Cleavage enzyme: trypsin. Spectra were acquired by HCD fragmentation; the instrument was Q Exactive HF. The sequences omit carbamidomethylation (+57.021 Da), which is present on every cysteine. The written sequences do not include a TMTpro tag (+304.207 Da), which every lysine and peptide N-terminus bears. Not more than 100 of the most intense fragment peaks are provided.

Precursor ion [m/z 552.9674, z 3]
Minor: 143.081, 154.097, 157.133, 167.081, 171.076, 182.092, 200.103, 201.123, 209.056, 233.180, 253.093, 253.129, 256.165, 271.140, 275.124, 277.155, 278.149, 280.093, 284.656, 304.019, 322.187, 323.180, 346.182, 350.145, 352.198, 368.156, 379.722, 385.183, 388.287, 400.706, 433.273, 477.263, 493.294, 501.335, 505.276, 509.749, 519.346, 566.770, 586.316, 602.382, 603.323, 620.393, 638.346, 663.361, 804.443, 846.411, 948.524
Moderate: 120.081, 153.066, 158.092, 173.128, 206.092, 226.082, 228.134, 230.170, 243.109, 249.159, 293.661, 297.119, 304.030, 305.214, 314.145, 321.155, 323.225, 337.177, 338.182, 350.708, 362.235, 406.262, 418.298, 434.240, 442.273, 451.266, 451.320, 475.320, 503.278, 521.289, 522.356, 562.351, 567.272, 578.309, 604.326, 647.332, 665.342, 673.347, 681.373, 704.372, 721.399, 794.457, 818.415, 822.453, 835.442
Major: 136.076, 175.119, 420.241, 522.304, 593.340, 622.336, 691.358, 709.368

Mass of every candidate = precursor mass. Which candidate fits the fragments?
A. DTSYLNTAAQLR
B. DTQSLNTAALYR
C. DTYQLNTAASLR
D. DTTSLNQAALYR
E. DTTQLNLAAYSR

Answer: D
b and y ions matched to peaks: 3 for A, 7 for B, 3 for C, 13 for D and 4 for E.

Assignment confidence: 99%
Fragment matches:
136.08 → imm(Y)
143.08 → internal AA
158.09 → y1-NH3
173.13 → internal SL-CO
175.12 → y1
200.10 → internal QA
201.12 → internal SL
228.13 → internal LN
243.11 → internal NQ
249.16 → internal LY-CO
256.17 → internal AAL
271.14 → internal QAA
277.16 → internal LY
305.21 → tag ion
314.15 → internal NQA
321.16 → y2-NH3
338.18 → y2
385.18 → internal NQAA
420.24 → b1
434.24 → y3-NH3
451.27 → y3
493.29 → a2
503.28 → b2-H2O
505.28 → y4-NH3
521.29 → b2
522.30 → y4
593.34 → y5
604.33 → b3-H2O
622.34 → b3
681.37 → a4
691.36 → b4-H2O
704.37 → y6-NH3
709.37 → b4
721.40 → y6
794.46 → a5
804.44 → b5-H2O
818.42 → y7-NH3
822.45 → b5
835.44 → y7
948.52 → y8